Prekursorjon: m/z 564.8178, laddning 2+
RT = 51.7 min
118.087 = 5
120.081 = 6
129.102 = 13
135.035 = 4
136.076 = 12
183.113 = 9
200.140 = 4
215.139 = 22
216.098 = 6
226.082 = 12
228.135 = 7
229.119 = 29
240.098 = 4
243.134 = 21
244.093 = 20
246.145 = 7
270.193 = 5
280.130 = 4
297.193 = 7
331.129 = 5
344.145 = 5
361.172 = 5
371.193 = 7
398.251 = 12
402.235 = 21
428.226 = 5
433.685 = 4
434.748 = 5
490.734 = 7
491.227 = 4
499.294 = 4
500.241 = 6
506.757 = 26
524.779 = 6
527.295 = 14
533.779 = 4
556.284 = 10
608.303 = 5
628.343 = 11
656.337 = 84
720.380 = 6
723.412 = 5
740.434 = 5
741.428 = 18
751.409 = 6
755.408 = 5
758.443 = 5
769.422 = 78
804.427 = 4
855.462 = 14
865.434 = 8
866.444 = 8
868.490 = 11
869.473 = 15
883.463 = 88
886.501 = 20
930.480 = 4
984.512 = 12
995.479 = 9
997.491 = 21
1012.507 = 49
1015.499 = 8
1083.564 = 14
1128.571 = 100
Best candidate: LEQKIQQEL - 70% / LEQERVIEL - 15%
Different peptides fit this precursor.
Explained peaks, assuming the first: 758.44 -> y6 | 886.50 -> y7 | 243.13 -> b2 | 371.19 -> b3 | 499.29 -> b4 | 740.43 -> b6 | 868.49 -> b7 | 434.75 -> b7++ | 500.24 -> y4-NH3 | 869.47 -> y7-NH3 | 723.41 -> b6-NH3 | 215.14 -> a2

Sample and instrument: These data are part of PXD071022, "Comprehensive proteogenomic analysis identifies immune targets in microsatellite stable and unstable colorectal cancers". Source organism: Homo sapiens. Conditions of this sample: material: primary tumor tissue (colon); clinical group: colorectal adenocarcinoma; extract: HLA class I peptides (W6/32 immunoprecipitation). The peptides were analyzed without enzymatic digestion. Spectrometer: Orbitrap Ascend.